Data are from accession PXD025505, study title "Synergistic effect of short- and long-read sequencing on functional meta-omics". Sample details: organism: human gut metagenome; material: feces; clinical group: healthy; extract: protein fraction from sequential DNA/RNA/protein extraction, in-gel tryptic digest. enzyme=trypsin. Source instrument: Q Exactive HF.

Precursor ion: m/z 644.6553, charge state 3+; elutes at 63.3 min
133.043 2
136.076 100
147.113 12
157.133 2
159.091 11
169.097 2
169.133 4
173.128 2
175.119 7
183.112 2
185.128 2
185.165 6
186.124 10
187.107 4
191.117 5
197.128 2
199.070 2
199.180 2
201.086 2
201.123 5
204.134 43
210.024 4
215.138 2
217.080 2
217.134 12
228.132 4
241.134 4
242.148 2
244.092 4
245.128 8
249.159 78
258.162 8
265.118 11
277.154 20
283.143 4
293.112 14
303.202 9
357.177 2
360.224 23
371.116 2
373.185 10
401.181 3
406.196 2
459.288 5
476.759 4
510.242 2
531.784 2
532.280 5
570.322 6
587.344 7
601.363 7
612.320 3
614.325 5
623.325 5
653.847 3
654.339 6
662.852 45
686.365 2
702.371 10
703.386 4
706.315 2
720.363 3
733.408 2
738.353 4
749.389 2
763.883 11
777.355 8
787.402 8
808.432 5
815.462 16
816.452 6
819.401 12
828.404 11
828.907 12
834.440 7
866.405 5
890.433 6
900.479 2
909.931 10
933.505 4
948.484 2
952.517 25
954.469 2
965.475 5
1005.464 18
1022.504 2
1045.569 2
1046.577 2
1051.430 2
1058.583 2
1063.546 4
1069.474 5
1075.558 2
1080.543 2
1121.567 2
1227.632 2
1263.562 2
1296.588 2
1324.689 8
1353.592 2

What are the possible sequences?
IYESDPFQHLDQVGVGK, near certain

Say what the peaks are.
immonium Y at 136.076, y1 at 147.113, y2-H2O at 186.124, y2-NH3 at 187.107, internal ES-H2O at 199.070, y2 at 204.134, internal ES at 217.080, internal PF-CO at 217.134, internal QV at 228.132, internal DQ at 244.092, internal PF at 245.128, a2 at 249.159, internal YE-CO at 265.118, b2 at 277.154, internal YE at 293.112, y3 at 303.202, internal LDQ at 357.177, y4 at 360.224, internal PFQ at 373.185, b3 at 406.196, y5 at 459.288, y9^2 at 476.759, internal PFQH at 510.242, y10-H2O^2 at 531.784, y10-NH3^2 at 532.280, y6-NH3 at 570.322, y6 at 587.344, y11^2 at 614.325, internal PFQHL at 623.325, y12-H2O^2 at 653.847, y12-NH3^2 at 654.339, y12^2 at 662.852, y7 at 702.371, y13^2 at 720.363, internal PFQHLD at 738.353, y14^2 at 763.883, y8 at 815.462, y15-H2O^2 at 819.401, y15^2 at 828.404, y15^2 isotope at 828.907, y16^2 at 909.931, y9 at 952.517, y10-NH3 at 1063.546, y11 at 1227.632, y12 at 1324.689

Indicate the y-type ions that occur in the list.
y1, y2, y3, y4, y5, y6, y7, y8, y9, y11, y12, y13, y14, y15 and y16.

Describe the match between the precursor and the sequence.
We calculate m/z 644.6548, so the error is +0.8 ppm.